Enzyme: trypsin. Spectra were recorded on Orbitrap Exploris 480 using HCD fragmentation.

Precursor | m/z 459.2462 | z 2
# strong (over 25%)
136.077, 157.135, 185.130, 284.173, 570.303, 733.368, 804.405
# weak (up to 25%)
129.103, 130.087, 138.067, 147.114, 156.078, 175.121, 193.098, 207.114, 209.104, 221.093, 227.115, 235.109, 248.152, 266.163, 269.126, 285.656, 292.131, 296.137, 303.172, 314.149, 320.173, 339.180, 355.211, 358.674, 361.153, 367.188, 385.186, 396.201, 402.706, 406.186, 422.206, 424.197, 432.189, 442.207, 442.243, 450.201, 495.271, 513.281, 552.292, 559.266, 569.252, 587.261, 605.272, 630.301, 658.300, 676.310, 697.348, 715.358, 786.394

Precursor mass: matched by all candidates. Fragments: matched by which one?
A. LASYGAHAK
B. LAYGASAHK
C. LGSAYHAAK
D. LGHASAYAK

B, LAYGASAHK. How many b and y ions does each candidate match? 7 for A, 12 for B, 3 for C and 3 for D.

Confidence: 99%
What each peak is: 136.077 [imm. Y], 733.368 [y7], 157.135 [a2], 570.303 [y6], 804.405 [y8], 185.130 [b2], 284.173 [y2], 367.188 [y7^2], 266.163 [y2-H2O], 513.281 [y5], 442.243 [y4], 207.114 [internal-AY-CO], 355.211 [y3], 715.358 [y7-H2O], 221.093 [internal-YG], 552.292 [y6-H2O], 129.103 [y1-H2O], 147.114 [y1], 358.674 [y7-NH3^2], 209.104 [internal-AH], 402.706 [y8^2], 292.131 [internal-AYG], 130.087 [y1-NH3], 786.394 [y8-H2O], 193.098 [internal-YG-CO], 235.109 [internal-AY], 296.137 [internal-SAH], 285.656 [y6^2], 495.271 [y5-H2O]